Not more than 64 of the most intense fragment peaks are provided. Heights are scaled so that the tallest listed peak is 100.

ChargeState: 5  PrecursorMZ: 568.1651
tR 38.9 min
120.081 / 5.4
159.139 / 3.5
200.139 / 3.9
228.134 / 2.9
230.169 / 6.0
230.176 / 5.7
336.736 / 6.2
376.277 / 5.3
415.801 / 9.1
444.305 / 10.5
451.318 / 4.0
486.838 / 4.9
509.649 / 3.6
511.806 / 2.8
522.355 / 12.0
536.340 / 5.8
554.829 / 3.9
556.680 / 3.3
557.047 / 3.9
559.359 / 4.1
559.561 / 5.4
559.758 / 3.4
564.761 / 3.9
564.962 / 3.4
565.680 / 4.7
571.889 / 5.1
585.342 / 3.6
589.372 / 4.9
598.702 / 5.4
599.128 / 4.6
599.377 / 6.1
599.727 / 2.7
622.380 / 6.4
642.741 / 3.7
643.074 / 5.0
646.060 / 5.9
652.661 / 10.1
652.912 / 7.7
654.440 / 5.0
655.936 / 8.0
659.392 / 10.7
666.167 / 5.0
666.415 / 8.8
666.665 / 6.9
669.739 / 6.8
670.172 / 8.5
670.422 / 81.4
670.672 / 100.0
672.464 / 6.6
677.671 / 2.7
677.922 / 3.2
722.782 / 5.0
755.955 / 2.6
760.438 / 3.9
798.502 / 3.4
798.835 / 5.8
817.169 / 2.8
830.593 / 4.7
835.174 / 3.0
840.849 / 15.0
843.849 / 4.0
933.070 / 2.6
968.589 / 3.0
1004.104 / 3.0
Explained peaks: y1 +K(tmt) (376.277) | y3 +PK(tmt) (830.593) | y3 2+ (415.801) | y4 2+ +A (451.318) | y5 2+ +A (486.838) | y6 2+ +A (522.355) | y7 2+ +V (571.889) | y9 2+ +PA (655.936) | y11 3+ +EK(tmt) (599.727) | y12 3+ +E (642.741) | y16 3+ (798.502) | b2 +(tmt)-TI (444.305) | b4 +PI (654.440) | b8 2+ (585.342) | b9 3+ +K(tmt) (509.649) | b11 3+ +PA (565.680) | b12 3+ +V (598.702) | b13 2+ +A (933.070) | b13 3+ (622.380) | b14 2+ +A (968.589) | b14 3+ (646.060) | b15 2+ +A (1004.104) | b15 3+ (669.739) | parent-NH3 5+ (564.761) | cleaved tag (230.169) | parent-NH3 5+ isotope (564.962) | y12 3+ isotope (643.074) | y16 3+ isotope (798.835)
Proposed peptides:
- (tmt)-TIPITREEK(tmt)PAVAAAPK(tmt)K(tmt) (prob. 90%)
Modified residues: a TMT 6/10/11-plex tag on the N-terminus, a TMT 6/10/11-plex tag on K9, a TMT 6/10/11-plex tag on K17 and a TMT 6/10/11-plex tag on K18
Calculated monoisotopic mass: 2835.7721 Da
Mass error: +6.0 ppm
Cleavages seen: 12 of 17
From protein: Alpha-crystallin B chain (Cryab, P23927)
Location: 158-175
Taxon: Mus musculus
Precursor neutral mass: 2835.789 Da
Order taken from the database: T1-I2, P3-I4, T5-R6, P10-A11, P16-K17

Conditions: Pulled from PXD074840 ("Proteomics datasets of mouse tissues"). The analysed material came from Mus musculus. The peptides come from proteins digested with trypsin. The measurements used Orbitrap Exploris 240 as the mass spectrometer and HCD for fragmentation.